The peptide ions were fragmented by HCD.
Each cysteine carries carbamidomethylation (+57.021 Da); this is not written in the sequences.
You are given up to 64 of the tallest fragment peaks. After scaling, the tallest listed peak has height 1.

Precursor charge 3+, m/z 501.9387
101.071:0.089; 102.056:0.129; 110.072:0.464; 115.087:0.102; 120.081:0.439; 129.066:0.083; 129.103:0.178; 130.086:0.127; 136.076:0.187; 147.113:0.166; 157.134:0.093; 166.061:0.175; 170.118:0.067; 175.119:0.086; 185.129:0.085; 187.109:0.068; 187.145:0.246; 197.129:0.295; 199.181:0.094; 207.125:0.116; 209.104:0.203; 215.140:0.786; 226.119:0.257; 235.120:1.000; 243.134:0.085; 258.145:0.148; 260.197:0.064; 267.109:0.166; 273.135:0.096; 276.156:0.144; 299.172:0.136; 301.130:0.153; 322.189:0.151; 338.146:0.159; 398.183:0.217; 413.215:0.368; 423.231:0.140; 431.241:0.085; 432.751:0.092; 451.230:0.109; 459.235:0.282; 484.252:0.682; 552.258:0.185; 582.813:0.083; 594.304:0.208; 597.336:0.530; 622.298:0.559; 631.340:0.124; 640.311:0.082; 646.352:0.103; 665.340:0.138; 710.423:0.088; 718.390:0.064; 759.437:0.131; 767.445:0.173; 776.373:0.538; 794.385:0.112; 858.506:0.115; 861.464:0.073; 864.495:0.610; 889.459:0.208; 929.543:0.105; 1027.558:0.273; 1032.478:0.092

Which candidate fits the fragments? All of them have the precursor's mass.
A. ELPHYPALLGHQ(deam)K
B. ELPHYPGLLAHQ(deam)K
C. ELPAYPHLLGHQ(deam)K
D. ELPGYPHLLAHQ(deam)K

The peptide is ELPHYPGLLAHQ(deam)K (B). Ion types: b and y; matched: 11 for A, 16 for B, 6 for C and 11 for D.

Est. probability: 0.99
Annotation:
a1 102.056
imm. H 110.072
y1-H2O 129.103
y1-NH3 130.086
imm. Y 136.076
y1 147.113
internal LA-CO 157.134
internal LA 185.129
internal PH-CO 207.125
internal AH 209.104
a2 215.140
internal PH 235.120
b2 243.134
y2-H2O 258.145
internal HQ(deam) 267.109
internal HY-CO 273.135
y2 276.156
y5++ 299.172
internal HY 301.130
internal LAH 322.189
internal AHQ(deam) 338.146
internal PHY 398.183
y3 413.215
y8++ 432.751
internal LAHQ(deam) 451.230
b4-H2O 459.235
y4 484.252
internal PHYPG 552.258
y10++ 582.813
y5 597.336
b5-H2O 622.298
y11++ 631.340
b5 640.311
internal PHYPGL 665.340
y6 710.423
y7 767.445
b7-H2O 776.373
b7 794.385
y8 864.495
b8-H2O 889.459
y9 1027.558